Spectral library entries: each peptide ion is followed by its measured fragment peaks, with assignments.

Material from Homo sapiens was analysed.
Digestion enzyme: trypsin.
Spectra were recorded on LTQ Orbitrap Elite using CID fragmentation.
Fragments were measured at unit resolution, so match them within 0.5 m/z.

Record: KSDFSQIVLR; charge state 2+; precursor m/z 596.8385
235.06:23
288.16:12 [y2]
300.09:10
376.22:8
381.70:43
382.35:15
387.26:44 [y3]
418.36:24
421.31:7
438.38:23
439.37:10
479.92:23
488.96:26
500.36:96 [y4]
501.35:18 [y4 13C]
506.07:7
525.43:16
532.48:31
552.27:17
565.64:9
569.53:9
570.31:79
637.44:11
647.27:15
675.31:31 [b6-H2O]
676.47:9 [b6-H2O 13C]
693.31:12 [b6]
714.19:7
752.39:13
762.44:100
763.47:35
788.26:17 [b7-H2O]
806.37:12 [b7]
835.44:18
865.41:10
875.52:13
887.30:13
977.71:8 [y8]
978.63:14
979.59:7
Match confidence: confident, 99%